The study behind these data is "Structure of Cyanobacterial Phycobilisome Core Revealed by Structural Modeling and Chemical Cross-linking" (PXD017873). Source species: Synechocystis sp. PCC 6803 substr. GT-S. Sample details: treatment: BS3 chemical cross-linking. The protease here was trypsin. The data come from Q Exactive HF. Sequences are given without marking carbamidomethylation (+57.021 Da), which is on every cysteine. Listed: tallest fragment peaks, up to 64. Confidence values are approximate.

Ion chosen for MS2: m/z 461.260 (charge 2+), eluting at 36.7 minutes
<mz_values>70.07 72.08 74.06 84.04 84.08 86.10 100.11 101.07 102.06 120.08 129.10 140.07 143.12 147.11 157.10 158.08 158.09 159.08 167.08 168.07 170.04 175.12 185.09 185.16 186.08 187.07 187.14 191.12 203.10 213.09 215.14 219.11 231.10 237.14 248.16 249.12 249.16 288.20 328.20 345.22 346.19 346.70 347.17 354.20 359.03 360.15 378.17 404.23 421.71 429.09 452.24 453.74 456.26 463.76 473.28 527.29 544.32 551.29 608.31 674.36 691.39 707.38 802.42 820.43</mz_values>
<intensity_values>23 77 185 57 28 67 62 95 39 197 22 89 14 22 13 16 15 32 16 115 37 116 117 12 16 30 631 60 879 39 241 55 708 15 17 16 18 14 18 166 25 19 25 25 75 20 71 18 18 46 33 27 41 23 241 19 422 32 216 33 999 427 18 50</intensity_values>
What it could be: {"TIVGFQTR": "99%"}
Modified residues: none | Calculated monoisotopic mass: 920.5080 Da | Intensity explained: 33% | Bonds covered: 4 of 7 | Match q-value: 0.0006 | From protein: Sulfate adenylyltransferase (sat, P74241) | Organism: Synechocystis sp. | Precursor neutral mass: 920.505 Da
Identified fragments: imm. V 72.08, a1 74.06, imm. Q-NH3 84.04, imm. L/I 86.10, imm. Q 101.07, imm. F 120.08, y1-NH3 158.09, y1 175.12, a2 187.14, b2 215.14, y6^2 354.20, y4 551.29, y5 608.31, y6 707.38